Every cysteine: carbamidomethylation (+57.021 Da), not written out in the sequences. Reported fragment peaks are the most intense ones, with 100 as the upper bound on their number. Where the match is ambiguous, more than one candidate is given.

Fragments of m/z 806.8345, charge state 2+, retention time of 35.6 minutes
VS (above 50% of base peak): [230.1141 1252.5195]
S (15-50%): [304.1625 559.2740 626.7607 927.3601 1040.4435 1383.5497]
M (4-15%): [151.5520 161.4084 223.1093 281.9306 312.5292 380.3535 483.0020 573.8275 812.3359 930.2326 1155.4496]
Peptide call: TQMPDIDMDFDER
P(correct): 99%
Alternative assignments: none in contention
Modified residues: none
Bond coverage: 7 of 12
Source protein: DNA polymerase III subunit alpha (dnaE, A0A0D8FRC1)
Position in protein: 414-426
Measured neutral mass: 1611.654 Da
Stretches of unproven order: T1-Q2, M8-D11, E12-R13
Annotation:
- b2, 230.1141
- y2, 304.1625
- y10 2+, 626.7607
- y6, 812.3359
- y7, 927.3601
- y8, 1040.4435
- y9, 1155.4496
- y10, 1252.5195
- y11, 1383.5497

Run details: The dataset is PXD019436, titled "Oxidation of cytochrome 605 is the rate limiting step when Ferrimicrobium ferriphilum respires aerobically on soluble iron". Origin (species): Ferrimicrobium acidiphilum DSM 19497. The sample: strain: DSM 19497; material: cells. Digestion of the proteins employed trypsin. Instrument: Orbitrap Fusion, HCD.